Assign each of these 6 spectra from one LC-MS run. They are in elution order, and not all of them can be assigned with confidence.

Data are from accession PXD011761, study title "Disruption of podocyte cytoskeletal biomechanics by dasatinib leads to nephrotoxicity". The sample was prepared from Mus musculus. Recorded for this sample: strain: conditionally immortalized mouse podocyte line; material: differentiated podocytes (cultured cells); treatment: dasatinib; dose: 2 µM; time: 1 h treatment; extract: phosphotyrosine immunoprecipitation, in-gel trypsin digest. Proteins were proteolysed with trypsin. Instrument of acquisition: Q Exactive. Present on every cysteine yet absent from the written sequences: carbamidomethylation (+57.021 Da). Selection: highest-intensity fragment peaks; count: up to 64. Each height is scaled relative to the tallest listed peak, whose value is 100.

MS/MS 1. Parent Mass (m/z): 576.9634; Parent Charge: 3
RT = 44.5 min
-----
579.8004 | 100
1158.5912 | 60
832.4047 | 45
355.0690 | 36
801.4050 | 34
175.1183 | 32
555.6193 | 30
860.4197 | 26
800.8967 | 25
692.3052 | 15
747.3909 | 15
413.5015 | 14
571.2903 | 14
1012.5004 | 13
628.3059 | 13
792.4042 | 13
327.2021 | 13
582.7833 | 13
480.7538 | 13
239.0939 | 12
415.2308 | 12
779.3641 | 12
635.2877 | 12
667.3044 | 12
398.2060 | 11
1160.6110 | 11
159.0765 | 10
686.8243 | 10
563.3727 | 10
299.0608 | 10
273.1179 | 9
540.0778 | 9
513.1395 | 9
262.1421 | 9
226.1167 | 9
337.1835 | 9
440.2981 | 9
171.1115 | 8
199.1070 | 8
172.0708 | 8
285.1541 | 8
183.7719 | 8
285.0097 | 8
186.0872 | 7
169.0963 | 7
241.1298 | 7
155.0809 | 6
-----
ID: GAGTNGLPTKGPTEVSDK
Match confidence: 0.90
Fragment ions: y2 = 262.1421 | y8 = 832.4047 | y9^2 = 480.7538 | y11 = 1158.5912 | y11^2 = 579.8004 | y16^2 = 800.8967 | b3 = 186.0872 | b7 = 571.2903 | y16-NH3^2 = 792.4042 | int GTN = 273.1179 | int NGL = 285.1541 | int PTK = 327.2021 | y16^2 iso1 = 801.4050

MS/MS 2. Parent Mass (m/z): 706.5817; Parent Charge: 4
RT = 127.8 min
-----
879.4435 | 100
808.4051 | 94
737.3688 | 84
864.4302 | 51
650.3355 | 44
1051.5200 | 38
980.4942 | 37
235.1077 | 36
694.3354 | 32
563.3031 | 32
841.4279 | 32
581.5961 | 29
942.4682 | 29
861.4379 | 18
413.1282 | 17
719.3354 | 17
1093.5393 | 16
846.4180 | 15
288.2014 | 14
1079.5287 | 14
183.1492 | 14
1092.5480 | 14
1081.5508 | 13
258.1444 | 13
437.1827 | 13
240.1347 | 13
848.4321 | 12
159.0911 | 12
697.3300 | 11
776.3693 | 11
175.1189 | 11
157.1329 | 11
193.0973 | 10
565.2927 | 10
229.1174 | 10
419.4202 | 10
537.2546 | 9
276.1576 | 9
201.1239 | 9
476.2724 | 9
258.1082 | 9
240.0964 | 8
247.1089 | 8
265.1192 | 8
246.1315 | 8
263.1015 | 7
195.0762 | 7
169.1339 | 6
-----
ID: EKLCYVALDFEQEM(+15.99)ATAASSSSLEK
Match confidence: 0.99
Fragment ions: y2 = 276.1576 | y4 = 476.2724 | y5 = 563.3031 | y6 = 650.3355 | y7 = 737.3688 | y8 = 808.4051 | y9 = 879.4435 | y10 = 980.4942 | y11 = 1051.5200 | b2 = 258.1444 | b5 = 694.3354 | b7 = 864.4302 | b9 = 1092.5480 | y9-H2O = 861.4379 | y14-H2O^2 = 719.3354 | b2-H2O = 240.1347 | b6-NH3 = 776.3693 | b7-H2O = 846.4180 | int SL = 201.1239 | int LD = 229.1174 | int DF-CO = 235.1077 | int EQ-H2O = 240.0964 | int EQ = 258.1082 | int DF = 263.1015 | int LCY = 437.1827

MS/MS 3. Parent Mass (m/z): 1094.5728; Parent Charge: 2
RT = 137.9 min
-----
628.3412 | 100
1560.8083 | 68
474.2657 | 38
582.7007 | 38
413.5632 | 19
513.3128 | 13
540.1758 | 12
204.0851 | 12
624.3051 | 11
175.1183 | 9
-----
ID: LRKDDPLTNLNTAFDVAER
Match confidence: 0.60
Fragment ions: y1 = 175.1183 | y4 = 474.2657 | y14 = 1560.8083 | b4 = 513.3128 | b5 = 628.3412

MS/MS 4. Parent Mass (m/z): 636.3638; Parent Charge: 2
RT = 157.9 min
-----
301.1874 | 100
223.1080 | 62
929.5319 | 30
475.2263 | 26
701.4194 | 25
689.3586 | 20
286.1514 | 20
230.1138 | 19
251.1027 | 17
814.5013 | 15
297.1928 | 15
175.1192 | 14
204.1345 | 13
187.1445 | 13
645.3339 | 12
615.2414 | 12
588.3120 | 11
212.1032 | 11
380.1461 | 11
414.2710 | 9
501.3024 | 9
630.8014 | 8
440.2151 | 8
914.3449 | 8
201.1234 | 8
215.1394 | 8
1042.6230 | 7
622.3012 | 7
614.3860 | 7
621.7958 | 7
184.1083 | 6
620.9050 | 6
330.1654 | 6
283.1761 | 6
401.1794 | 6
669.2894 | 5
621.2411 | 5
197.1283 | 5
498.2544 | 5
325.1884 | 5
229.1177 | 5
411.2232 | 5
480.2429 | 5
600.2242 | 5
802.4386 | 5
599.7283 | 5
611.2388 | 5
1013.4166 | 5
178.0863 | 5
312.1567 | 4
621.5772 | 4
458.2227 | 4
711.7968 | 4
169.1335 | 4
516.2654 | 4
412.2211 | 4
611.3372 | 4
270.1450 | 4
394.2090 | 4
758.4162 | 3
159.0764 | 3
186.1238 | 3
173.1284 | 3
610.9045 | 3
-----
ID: AGTLDLSLSLPGK
Match confidence: 0.99
Fragment ions: y2 = 204.1345 | y3 = 301.1874 | y4 = 414.2710 | y5 = 501.3024 | y6 = 614.3860 | y7 = 701.4194 | y8 = 814.5013 | y9 = 929.5319 | y10 = 1042.6230 | b3 = 230.1138 | b5 = 458.2227 | y2-H2O = 186.1238 | y3-H2O = 283.1761 | b3-H2O = 212.1032 | b4-H2O = 325.1884 | b5-H2O = 440.2151 | int TLD-H2O = 312.1567 | int TLD = 330.1654

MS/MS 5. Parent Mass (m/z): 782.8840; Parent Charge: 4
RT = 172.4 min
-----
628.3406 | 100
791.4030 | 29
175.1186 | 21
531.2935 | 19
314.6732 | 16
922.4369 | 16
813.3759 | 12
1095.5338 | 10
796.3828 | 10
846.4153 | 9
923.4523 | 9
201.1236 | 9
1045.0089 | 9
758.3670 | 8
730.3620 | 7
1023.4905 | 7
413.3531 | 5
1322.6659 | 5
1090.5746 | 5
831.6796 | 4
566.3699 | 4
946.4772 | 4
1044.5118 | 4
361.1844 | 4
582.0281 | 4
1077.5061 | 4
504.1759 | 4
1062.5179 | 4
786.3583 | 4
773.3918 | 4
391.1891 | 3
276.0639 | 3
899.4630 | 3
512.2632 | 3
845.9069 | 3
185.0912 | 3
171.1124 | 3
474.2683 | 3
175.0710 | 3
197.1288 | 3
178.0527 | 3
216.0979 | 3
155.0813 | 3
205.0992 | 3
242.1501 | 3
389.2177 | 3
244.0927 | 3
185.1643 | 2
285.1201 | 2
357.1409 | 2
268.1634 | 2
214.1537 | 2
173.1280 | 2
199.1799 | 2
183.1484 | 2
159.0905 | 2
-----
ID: CDIDIRKDLYANNVLSGGTTMYPGIADR
Match confidence: 0.90
Fragment ions: y1 = 175.1186 | y3 = 361.1844 | y4 = 474.2683 | y5 = 531.2935 | y6 = 628.3406 | y6^2 = 314.6732 | y7 = 791.4030 | y8 = 922.4369 | y9 = 1023.4905 | b2 = 276.0639 | b4 = 504.1759 | b13^2 = 796.3828 | b14^2 = 845.9069 | b25^3 = 923.4523 | y7-H2O = 773.3918 | b12-H2O^2 = 730.3620 | b19-H2O^2 = 1044.5118 | b19-NH3^2 = 1045.0089 | b20-NH3^2 = 1095.5338 | int PG = 155.0813 | int GI = 171.1124 | int LS-CO = 173.1280 | int LS = 201.1236 | int GGT = 216.0979 | int GIA = 242.1501 | int PGI = 268.1634

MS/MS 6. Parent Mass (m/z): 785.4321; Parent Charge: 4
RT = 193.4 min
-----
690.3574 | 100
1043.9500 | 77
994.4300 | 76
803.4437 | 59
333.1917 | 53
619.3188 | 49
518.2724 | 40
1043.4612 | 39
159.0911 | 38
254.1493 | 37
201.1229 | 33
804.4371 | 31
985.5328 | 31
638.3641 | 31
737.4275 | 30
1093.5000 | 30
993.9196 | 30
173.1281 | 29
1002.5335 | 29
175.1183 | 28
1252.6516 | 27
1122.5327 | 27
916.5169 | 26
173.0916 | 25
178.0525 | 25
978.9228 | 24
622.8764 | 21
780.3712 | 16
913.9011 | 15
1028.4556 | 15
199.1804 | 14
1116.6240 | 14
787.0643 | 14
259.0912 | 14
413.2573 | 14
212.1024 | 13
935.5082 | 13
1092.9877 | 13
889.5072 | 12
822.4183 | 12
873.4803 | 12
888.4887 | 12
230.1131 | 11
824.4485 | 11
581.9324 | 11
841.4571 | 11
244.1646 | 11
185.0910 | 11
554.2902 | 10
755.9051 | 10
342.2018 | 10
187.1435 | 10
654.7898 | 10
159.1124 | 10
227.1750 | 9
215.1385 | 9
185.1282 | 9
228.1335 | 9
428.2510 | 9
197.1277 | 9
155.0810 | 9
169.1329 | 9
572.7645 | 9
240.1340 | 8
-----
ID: AGTLDLSLSLPGKQQVVSVEEALLATGQWK
Match confidence: 0.90
Fragment ions: y2 = 333.1917 | y4 = 518.2724 | y5 = 619.3188 | y6 = 690.3574 | y7 = 803.4437 | y8 = 916.5169 | b3 = 230.1131 | b3-H2O = 212.1024 | int LDL = 342.2018 | int PGKQQV = 638.3641 | W immonium = 159.0911